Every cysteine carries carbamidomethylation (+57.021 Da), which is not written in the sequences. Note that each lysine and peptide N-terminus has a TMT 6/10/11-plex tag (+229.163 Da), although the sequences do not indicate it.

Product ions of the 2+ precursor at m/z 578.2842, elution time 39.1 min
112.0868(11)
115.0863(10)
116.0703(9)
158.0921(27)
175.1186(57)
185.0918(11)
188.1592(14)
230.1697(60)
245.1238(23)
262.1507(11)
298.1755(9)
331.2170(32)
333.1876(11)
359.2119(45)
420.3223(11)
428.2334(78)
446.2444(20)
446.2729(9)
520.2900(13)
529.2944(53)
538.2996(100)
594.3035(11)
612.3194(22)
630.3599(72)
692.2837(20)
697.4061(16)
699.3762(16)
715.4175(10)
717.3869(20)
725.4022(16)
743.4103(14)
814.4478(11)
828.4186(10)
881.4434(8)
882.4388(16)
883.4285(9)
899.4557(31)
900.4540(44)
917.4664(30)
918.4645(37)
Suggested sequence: ES(ph)PSLASR (95%)
PTMs: phosphorylation on S2
Molecular formula: C42[13C]4H80N12[15N]O19P
Theoretical neutral mass: 1154.5536 Da
Matched intensity: 57%
Protein: Ataxin-2-like protein (ATXN2L, Q8WWM7)
Location: 338-345
Interpreted peaks:
* 428.2334 = b2-H3PO4
* 630.3599 = y6
* 230.1697 = cleaved tag
* 175.1186 = y1
* 529.2944 = parent-H3PO4++
* 359.2119 = b1
* 331.2170 = a1
* 158.0921 = y1-NH3
* 245.1238 = y2-NH3
* 612.3194 = b4-H3PO4
* 692.2837 = b4-H2O
* 699.3762 = y7-H3PO4
* 725.4022 = b5-H3PO4
* 262.1507 = y2
* 185.0918 = internal PS
* 112.0868 = imm. R-NH3
* 333.1876 = y3
* 446.2729 = y4
* 298.1755 = internal PSL

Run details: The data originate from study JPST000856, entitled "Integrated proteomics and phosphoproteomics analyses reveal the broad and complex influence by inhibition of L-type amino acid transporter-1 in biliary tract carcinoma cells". Organism(s): Homo sapiens. Conditions of this sample: strain: KKU-100; material: biliary tract cancer cells; extract: IMAC phosphopeptide enrichment. Proteolysis was carried out with trypsin. MS instrument: Q Exactive.